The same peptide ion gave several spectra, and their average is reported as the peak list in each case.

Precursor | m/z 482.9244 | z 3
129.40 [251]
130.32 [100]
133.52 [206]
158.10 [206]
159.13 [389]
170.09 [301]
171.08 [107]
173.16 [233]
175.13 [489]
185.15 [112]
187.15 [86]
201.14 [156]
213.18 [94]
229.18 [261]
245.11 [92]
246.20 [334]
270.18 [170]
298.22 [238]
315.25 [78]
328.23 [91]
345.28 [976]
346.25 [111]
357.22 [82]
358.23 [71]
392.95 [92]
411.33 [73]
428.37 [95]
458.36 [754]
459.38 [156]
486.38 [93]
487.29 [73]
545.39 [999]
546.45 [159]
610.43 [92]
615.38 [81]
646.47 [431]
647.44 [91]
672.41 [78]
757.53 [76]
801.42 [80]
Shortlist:
- WKLDEETSLVAR: 99%
Mods: none; Explained intensity: 74%
What each peak is: 158.10 = y1-NH3 or b2²⁺, 159.13 = immonium W, 173.16 = y3²⁺, 175.13 = y1, 229.18 = y2-NH3, 246.20 = y2, 298.22 = b2-NH3, 315.25 = b2, 328.23 = y3-NH3, 345.28 = y3, 411.33 = b3-NH3, 428.37 = b3, 458.36 = y4, 459.38 = y4 isotope, 486.38 = b8-H2O²⁺, 545.39 = y5, 546.45 = y5 isotope, 646.47 = y6, 647.44 = y6 isotope, 672.41 = b5, 757.53 = y7-H2O, 801.42 = b6

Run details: The sample was taken from Zea mays. MS/MS fragmentation: HCD. Fragment tolerance: 0.5 m/z.